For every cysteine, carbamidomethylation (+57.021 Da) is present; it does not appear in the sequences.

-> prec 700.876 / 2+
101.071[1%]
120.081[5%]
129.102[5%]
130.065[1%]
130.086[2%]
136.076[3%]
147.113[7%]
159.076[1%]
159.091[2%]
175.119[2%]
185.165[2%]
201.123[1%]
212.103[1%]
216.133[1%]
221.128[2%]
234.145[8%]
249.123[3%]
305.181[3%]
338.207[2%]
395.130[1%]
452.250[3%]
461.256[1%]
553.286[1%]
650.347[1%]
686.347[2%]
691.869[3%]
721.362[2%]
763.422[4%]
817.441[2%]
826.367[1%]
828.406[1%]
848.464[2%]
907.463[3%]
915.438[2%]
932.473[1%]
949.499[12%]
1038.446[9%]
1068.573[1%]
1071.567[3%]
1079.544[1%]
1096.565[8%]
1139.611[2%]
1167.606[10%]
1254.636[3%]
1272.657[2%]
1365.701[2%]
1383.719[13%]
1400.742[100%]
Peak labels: 147.113 (y1 +K), 234.145 (y2 +S), 305.181 (y3 +A), 452.250 (y4 +F), 848.464 (y7 +PLW), 212.103 (b2 +[+26.0157]-QG), 553.286 (b5 +ANR), 763.422 (b7 +PL), 949.499 (b8 +W), 1096.565 (b9 +F), 1167.606 (b10 +A), 1254.636 (b11 +S), 129.102 (y1-18), 130.086 (y1-17), 216.133 (y2-18), 932.473 (b8-17), 1079.544 (b9-17), 1068.573 (a9), 1139.611 (a10), 691.869 (precursor-18^2), 1400.742 (precursor), 101.071 (imm Q), 120.081 (imm F), 159.091 (imm W)
Candidate sequences:
#1 [+26.0157]-QGANRPLWFASK (confidence 90%)
Mods: an acetaldehyde adduct on the N-terminus; Cleavages seen: 7 of 11

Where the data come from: Organism: Nicotiana benthamiana. Recorded for this sample: material: leaf nuclear fractions and isolated Cajal bodies; extract: fluorescence-activated sorted nuclei and particles, crosslink reversed; method: label-free, Orbitrap Exploris 480, top20 HCD; pooled peak list. Proteins were proteolysed with trypsin. The software merged each recognised isotope cluster into one peak at charge 1.